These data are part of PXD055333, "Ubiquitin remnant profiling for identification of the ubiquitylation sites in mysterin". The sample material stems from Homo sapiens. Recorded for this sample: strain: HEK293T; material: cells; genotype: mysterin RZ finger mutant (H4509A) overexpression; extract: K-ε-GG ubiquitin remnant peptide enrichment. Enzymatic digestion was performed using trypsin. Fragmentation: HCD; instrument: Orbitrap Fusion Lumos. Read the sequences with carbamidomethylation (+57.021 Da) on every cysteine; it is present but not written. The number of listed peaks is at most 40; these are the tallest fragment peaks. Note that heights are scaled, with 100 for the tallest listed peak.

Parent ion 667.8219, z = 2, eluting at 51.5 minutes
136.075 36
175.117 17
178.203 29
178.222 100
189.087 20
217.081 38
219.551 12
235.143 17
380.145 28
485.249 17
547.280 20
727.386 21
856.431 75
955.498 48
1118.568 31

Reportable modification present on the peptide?
Yes. On the peptide: a diglycine remnant of ubiquitin on K6.

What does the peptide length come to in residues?
The peptide is 9 residues long.

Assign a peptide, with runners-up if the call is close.
SEYVEK[GG]FYR, very high

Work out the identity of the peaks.
136.075 → Imm-Y
175.117 → y1
189.087 → a2
217.081 → b2
380.145 → b3
485.249 → y3
727.386 → y4
856.431 → y5
955.498 → y6
1118.568 → y7

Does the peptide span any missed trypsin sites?
No missed sites.

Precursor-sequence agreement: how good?
Calculation gives m/z 667.8224, hence an error of -0.8 ppm.

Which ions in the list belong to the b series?
b2 and b3.